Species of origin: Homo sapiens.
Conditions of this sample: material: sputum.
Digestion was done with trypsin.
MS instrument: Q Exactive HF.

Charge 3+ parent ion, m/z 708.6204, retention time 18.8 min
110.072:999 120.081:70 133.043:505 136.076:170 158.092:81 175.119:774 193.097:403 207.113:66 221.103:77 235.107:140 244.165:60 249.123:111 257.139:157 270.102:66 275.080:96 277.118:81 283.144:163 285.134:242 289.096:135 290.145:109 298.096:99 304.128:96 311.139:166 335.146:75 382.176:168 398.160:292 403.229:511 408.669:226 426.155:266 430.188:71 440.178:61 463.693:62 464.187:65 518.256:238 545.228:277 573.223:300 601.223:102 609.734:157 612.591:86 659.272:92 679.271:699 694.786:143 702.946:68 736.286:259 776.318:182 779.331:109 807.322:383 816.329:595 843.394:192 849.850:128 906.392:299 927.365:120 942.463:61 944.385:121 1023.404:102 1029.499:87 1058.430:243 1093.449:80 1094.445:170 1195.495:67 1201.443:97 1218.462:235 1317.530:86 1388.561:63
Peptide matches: no confident match
Measured neutral mass: 2122.839 Da